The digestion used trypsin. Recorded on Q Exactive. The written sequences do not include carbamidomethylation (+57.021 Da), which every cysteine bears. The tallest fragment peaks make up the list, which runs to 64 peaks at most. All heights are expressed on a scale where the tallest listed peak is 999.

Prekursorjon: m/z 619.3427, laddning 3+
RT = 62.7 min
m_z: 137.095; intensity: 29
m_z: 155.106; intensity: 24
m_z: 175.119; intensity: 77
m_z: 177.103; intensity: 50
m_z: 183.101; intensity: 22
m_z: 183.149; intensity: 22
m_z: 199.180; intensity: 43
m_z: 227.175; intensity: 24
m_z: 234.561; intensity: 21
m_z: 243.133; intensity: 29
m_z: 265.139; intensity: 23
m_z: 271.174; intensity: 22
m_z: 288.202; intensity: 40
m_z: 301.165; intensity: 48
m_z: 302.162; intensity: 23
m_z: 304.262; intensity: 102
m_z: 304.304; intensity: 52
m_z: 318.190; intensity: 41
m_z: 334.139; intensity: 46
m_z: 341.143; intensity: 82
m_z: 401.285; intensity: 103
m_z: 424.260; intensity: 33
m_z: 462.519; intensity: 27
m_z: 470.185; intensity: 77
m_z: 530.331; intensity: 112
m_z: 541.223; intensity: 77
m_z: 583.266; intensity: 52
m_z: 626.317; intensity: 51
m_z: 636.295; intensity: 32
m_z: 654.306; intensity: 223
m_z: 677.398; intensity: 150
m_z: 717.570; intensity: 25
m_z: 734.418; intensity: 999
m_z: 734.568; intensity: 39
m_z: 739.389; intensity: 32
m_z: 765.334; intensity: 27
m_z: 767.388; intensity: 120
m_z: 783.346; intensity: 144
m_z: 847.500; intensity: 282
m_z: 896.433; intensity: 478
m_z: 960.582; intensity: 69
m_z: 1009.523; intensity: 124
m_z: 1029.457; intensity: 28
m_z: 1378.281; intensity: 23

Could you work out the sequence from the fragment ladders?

Neutral precursor mass: 1855.006 Da, from m/z 619.3427 at charge 3+.

Start at 19.018 (water plus a proton) and follow the y series from the C-terminus:
y1 175.119: +156.101 = R
y2 288.202: +113.083 = L/I
y3 401.285: +113.083 = L/I
y4 530.331: +129.046 = E
y5 677.398: +147.067 = F
y6 734.418: +57.020 = G
y7 847.500: +113.082 = L/I
y8 960.582: +113.082 = L/I
Taking the last y ion from MH+ leaves 895.43 = an unresolved gap

b series, reading in from the N-terminus, initial value a proton (1.007):
b(n) 583.266: +582.259 = an unresolved gap
b(n) 654.306: +71.040 = A
b(n) 767.388: +113.082 = L/I
b(n) 896.433: +129.045 = E
b(n) 1009.523: +113.090 = L/I

These singly charged ions give only part of the sequence: [582.259 Da]ALELLGFELLR. Any L could be I.

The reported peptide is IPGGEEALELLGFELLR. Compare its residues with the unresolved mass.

582.259 Da is IPGGEE, whose residues add up to 582.265.
The whole peptide comes to 1855.009 Da, against 1855.006 measured.

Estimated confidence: confident
Fragment matches: [(175.119, "y1"), (183.149, "a2"), (199.180, "LL-CO internal"), (227.175, "LL internal"), (243.133, "LE internal"), (271.174, "y2-NH3"), (288.202, "y2"), (334.139, "GFE internal"), (341.143, "PGGE internal"), (401.285, "y3"), (424.260, "y7++"), (470.185, "PGGEE internal"), (530.331, "y4"), (541.223, "PGGEEA internal"), (583.266, "b6"), (626.317, "a7"), (636.295, "b7-H2O"), (654.306, "b7"), (677.398, "y5"), (734.418, "y6"), (767.388, "b8"), (847.500, "y7"), (896.433, "b9"), (960.582, "y8"), (1009.523, "b10")]